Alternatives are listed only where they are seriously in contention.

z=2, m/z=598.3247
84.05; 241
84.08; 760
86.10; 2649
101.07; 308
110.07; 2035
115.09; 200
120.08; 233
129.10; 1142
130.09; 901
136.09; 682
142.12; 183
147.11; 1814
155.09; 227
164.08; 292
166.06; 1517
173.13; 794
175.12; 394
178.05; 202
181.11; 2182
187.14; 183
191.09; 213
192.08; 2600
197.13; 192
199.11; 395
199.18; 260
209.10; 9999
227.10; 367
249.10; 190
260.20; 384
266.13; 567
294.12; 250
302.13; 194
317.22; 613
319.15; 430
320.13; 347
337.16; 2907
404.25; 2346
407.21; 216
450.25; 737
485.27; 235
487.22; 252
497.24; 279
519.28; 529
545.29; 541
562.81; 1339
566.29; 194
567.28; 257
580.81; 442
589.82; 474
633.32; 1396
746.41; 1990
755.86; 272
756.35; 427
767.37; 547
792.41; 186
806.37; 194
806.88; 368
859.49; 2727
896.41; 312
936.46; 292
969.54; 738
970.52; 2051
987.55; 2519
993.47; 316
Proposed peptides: {"AHQLINDSGLK": "99%"}
Modifications: none
Monoisotopic mass: 1194.6357 Da
Mass error: -0.7 ppm
Bonds covered: 10 of 10
Organism: Gibberella zeae
Observed mass: 1194.635 Da
Order not fixed by the main ion series: none
Marked peaks: imm. Q-NH3 (84.05), imm. K-NH3 (84.08), imm. L/I (86.10), imm. Q (101.07), imm. H (110.07), y1-H2O (129.10), y1-NH3 (130.09), y1 (147.11), a2 (181.11), b2-H2O (191.09), b2 (209.10), y2 (260.20), internal-HQ (266.13), y3 (317.22), b3-H2O (319.15), b3-NH3 (320.13), b3 (337.16), y4 (404.25), b4 (450.25), y9-H2O^2 (485.27), y5 (519.28), y10^2 (562.81), precursor-NH3^2 (589.82), y6 (633.32), y7 (746.41), b7 (792.41), y8 (859.49), b9 (936.46), y9-H2O (969.54), y9-NH3 (970.52), y9 (987.55)

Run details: Origin (species): Fusarium graminearum. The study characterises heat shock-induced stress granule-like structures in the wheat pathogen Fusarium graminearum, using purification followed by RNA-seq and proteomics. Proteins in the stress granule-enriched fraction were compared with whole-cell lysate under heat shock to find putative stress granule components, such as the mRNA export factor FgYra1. The sample: extract: stress granule-enriched fraction. The enzyme used for digestion was trypsin. The peptides were measured on Q Exactive.